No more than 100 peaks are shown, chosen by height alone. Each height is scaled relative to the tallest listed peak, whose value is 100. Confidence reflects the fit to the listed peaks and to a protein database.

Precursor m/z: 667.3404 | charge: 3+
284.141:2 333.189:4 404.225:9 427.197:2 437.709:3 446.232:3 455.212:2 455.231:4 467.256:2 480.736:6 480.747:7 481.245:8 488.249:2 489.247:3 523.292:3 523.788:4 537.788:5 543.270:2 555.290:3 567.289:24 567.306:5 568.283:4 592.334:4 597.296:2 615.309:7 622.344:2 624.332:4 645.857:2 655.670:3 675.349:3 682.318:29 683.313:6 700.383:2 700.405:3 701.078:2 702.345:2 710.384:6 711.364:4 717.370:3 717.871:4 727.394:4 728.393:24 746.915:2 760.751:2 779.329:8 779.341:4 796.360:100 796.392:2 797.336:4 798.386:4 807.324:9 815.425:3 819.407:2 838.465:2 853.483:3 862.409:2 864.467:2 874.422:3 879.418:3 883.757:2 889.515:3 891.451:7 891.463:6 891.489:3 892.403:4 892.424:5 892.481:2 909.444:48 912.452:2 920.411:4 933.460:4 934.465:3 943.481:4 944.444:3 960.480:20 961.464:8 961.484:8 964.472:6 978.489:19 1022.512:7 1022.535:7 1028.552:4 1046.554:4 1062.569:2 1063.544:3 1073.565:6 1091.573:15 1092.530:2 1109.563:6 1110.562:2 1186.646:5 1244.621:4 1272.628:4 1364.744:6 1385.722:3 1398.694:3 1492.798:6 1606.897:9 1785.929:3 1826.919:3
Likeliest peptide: DKNVGTLYSIINDYAGTR
Match probability: 99%
Formula: C87H138N24O30
Monoisotopic mass: 1999.0011 Da
Precursor mass error: -0.8 ppm
Explained intensity: 67%
Species: Chryseobacterium nematophagum
Residues the ladder does not order: D1-T6, G16-R18
Ions assigned:
ion	m/z
y3	333.19
y4	404.23
b8++	446.23
y8++	455.23
b9-H2O++	480.75
b9-NH3++	481.25
b10-NH3++	537.79
y10++	555.29
y5	567.29
b6-H2O	597.30
b6	615.31
y6	682.32
a7	700.41
b7-H2O	710.38
b7-NH3	711.36
b13++	717.37
b13++ isotope	717.87
b7	728.39
y7-NH3	779.33
y7	796.36
b8-NH3	874.42
y8-H2O	891.45
b8	891.46
y8-NH3	892.42
y8	909.44
b9-H2O	960.48
b9-NH3	961.46
b9-H2O isotope	961.48
b9	978.49
y9	1022.54
b10-H2O	1073.57
b10	1091.57
y10-NH3	1092.53
y10	1109.56
y10 isotope	1110.56
b11-H2O	1186.65
y11	1272.63
y12	1385.72

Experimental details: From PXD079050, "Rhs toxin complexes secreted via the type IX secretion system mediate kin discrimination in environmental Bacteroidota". This sample is of Chryseobacterium nematophagum origin. Sample details: material: culture supernatant (secreted proteins); genotype: wild type; time: overnight culture; extract: TCA precipitation. Proteins were digested with trypsin. For these measurements the instrument was timsTOF HT.